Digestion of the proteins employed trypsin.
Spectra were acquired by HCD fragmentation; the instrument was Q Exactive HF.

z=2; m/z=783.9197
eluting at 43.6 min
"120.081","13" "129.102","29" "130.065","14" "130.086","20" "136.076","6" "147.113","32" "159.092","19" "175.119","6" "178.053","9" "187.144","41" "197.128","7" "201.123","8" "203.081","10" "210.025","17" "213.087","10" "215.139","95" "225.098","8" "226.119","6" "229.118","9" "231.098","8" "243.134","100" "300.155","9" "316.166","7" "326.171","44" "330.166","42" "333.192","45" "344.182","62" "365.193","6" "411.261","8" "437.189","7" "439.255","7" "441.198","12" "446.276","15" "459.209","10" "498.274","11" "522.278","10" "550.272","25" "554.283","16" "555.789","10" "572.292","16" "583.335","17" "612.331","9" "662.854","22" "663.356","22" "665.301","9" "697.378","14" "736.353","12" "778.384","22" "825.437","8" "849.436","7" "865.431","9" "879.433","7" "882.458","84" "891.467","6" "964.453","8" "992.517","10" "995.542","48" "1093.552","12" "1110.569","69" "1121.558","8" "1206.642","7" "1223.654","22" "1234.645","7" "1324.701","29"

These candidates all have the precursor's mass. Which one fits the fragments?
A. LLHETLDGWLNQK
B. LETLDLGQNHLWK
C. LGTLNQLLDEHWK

Which one? B, LETLDLGQNHLWK. Ion types: b and y; matched: 1 for A, 20 for B and 3 for C.

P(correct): 0.99
Peaks accounted for: 147.113 y1; 333.192 y2; 446.276 y3; 583.335 y4; 697.378 y5; 825.437 y6; 882.458 y7; 995.542 y8; 498.274 y8++; 1110.569 y9; 555.789 y9++; 1223.654 y10; 612.331 y10++; 1324.701 y11; 662.854 y11++; 243.134 b2; 344.182 b3; 572.292 b5; 1121.558 b10; 1234.645 b11; 129.102 y1-H2O; 130.086 y1-NH3; 316.166 y2-NH3; 865.431 y7-NH3; 1093.552 y9-NH3; 326.171 b3-H2O; 439.255 b4-H2O; 554.283 b5-H2O; 215.139 a2; 1206.642 a11; 201.123 int(LD-CO); 213.087 int(ET-H2O); 229.118 int(LD); 231.098 int(ET); 330.166 int(TLD); 365.193 int(NHL); 437.189 int(GQNH); 459.209 int(ETLD); 159.092 imm(W); 663.356 y11++ isotope